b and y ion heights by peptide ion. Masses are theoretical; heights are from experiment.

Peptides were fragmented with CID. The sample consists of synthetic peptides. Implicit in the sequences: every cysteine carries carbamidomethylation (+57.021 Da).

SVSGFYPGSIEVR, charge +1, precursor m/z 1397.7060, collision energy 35
403.230=2 (y3)
478.230=2 (b5)
516.314=12 (y4)
603.346=12 (y5)
641.293=6 (b6)
660.367=10 (y6)
738.346=2 (b7)
757.420=100 (y7)
795.367=6 (b8)
882.399=5 (b9)
920.484=48 (y8)
995.483=6 (b10)
1067.552=33 (y9)
1124.526=83 (b11)
1124.573=83 (y10)
1211.605=38 (y11)
1223.594=11 (b12)
1310.674=10 (y12)

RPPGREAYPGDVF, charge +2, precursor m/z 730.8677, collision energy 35
254.161=2 (b2)
265.155=1 (y2)
347.193=1 (b6²⁺)
351.214=1 (b3)
380.182=1 (y3)
382.712=1 (b7²⁺)
408.235=1 (b4)
437.203=1 (y4)
464.243=2 (b8²⁺)
512.770=1 (b9²⁺)
527.254=1 (y9²⁺)
534.256=4 (y5)
541.281=2 (b10²⁺)
564.336=2 (b5)
598.794=100 (b11²⁺)
604.291=1 (y11²⁺)
648.328=3 (b12²⁺)
652.817=1 (y12²⁺)
693.379=1 (b6)
697.319=1 (y6)
764.416=1 (b7)
768.356=1 (y7)
897.399=1 (y8)
927.480=1 (b8)
1024.532=1 (b9)
1053.500=1 (y9)
1081.554=1 (b10)
1110.521=1 (y10)
1196.581=1 (b11)
1207.574=5 (y11)
1295.649=1 (b12)
1304.627=5 (y12)

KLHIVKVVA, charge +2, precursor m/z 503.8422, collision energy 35
189.123=5 (y2)
242.186=5 (b2)
258.181=3 (y5²⁺)
288.192=5 (y3)
296.202=1 (b5²⁺)
360.250=3 (b6²⁺)
379.245=9 (b3)
383.253=22 (y7²⁺)
409.784=18 (b7²⁺)
416.287=9 (y4)
439.795=12 (y8²⁺)
459.318=85 (b8²⁺)
492.329=100 (b4)
515.355=5 (y5)
591.398=13 (b5)
628.439=18 (y6)
719.493=7 (b6)
765.498=14 (y7)
818.561=15 (b7)
878.582=9 (y8)
917.629=2 (b8)

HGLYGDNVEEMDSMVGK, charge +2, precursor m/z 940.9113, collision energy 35
303.203=16 (y3)
308.172=15 (b3)
428.701=2 (b8²⁺)
434.243=12 (y4)
471.235=27 (b4)
493.222=2 (b9²⁺)
513.218=1 (y9²⁺)
521.275=75 (y5)
528.257=10 (b5)
557.744=10 (b10²⁺)
562.752=1 (y10²⁺)
636.302=28 (y6)
643.283=69 (b6)
677.287=1 (y12²⁺)
705.797=2 (y13²⁺)
724.293=34 (b13²⁺)
757.326=17 (b7)
767.343=44 (y7)
787.329=17 (y14²⁺)
789.814=2 (b14²⁺)
839.348=13 (b15²⁺)
843.871=8 (y15²⁺)
856.395=57 (b8)
872.382=9 (y16²⁺)
896.385=50 (y8)
985.437=54 (b9)
1025.428=75 (y9)
1114.480=62 (b10)
1124.496=26 (y10)
1238.539=97 (y11)
1245.521=33 (b11)
1353.566=22 (y12)
1360.547=100 (b12)
1410.588=89 (y13)
1447.579=22 (b13)
1573.651=89 (y14)
1578.620=39 (b14)
1677.688=67 (b15)
1686.735=50 (y15)
1734.710=17 (b16)
1743.756=28 (y16)

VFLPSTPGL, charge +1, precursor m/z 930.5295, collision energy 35
286.176=11 (y3)
360.228=1 (b3)
387.224=4 (y4)
457.281=3 (b4)
474.256=1 (y5)
544.313=1 (b5)
571.309=96 (y6)
645.361=100 (b6)
684.393=33 (y7)
742.413=1 (b7)
799.435=5 (b8)
831.461=1 (y8)